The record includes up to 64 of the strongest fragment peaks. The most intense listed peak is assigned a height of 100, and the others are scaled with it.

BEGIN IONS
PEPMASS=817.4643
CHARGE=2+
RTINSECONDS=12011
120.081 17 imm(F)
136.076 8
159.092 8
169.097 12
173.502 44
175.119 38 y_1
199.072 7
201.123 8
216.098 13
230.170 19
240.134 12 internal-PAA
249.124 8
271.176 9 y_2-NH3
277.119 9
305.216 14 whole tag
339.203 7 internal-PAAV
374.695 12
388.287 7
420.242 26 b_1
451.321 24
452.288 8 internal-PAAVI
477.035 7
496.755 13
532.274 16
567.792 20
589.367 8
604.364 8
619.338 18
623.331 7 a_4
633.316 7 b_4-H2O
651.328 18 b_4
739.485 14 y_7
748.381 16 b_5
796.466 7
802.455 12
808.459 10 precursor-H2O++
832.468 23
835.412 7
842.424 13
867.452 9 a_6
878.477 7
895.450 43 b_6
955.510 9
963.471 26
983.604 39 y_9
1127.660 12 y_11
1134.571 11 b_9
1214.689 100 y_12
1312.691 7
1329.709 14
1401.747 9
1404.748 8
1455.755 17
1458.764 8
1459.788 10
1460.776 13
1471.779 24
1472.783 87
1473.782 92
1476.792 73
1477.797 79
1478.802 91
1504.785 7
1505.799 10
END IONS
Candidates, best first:
1) [+304.2071]-DSGSPFPAAVILR - 0.99
Chemical formula: C68[13C]7H121N17[15N]2O21 | Backbone bonds with an ion: 7 of 12 | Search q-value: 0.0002 | Organism: Mus musculus | Observed mass: 1632.914 Da | Stretches of unproven order: G3-S4, P7-A9, V10-L12

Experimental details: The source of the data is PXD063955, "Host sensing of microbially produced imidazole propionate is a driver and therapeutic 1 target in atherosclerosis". Sample: Mus musculus. Cleavage enzyme: trypsin. Spectra were acquired by HCD fragmentation; the instrument was Orbitrap Fusion.